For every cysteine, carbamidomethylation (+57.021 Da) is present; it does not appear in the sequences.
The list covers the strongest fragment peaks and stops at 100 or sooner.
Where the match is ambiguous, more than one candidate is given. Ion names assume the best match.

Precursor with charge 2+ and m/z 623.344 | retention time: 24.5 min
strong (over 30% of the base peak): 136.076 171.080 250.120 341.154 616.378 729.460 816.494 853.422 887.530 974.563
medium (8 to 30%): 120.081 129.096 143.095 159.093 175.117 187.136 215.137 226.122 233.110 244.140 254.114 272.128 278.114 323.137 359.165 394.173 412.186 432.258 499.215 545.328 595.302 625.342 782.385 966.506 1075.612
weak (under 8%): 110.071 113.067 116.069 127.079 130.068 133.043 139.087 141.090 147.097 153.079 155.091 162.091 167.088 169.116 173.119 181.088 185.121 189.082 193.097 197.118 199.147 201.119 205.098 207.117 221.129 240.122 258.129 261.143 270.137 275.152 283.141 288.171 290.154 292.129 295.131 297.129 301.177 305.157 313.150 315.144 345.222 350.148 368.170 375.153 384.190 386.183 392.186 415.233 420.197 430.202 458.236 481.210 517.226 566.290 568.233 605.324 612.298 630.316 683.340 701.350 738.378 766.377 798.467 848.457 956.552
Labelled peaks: y1 = 175.117, b3-H2O = 254.114, b3 = 272.128, y3 = 345.222, b5-H2O = 412.186, y4-NH3 = 415.233, y4 = 432.258, b6-H2O = 499.215, b6 = 517.226, b7-H2O = 612.298, y6 = 616.378, b7 = 630.316, b8-H2O = 683.340, b8 = 701.350, y7 = 729.460, y8 = 816.494, y9 = 887.530, y10-H2O = 956.552, y10 = 974.563, y11 = 1075.612
Interpretation: [+26.0157]-SGTSASLAISGLR (more likely than not)
Neutral mass: 1244.673 Da

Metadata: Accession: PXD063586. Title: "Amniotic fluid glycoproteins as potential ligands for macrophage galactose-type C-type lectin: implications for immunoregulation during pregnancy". Sample organism: Homo sapiens. The study tests whether human amniotic fluid glycoproteins bind the macrophage galactose-type C-type lectin (MGL, CLEC10A), a possible immunoregulatory route during pregnancy. Amniotic fluid proteins were isolated by MGL pull-down and by the GalNAc-binding lectins WFL and VVL, and identified by LC-MS/MS. MGL-isolated proteins were also separated by gel into fractions. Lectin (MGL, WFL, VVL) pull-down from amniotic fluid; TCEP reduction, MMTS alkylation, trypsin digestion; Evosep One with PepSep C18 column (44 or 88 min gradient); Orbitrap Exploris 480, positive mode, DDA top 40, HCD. Sample details: material: amniotic fluid. Digestion: trypsin. Spectrometer: Orbitrap Exploris 480.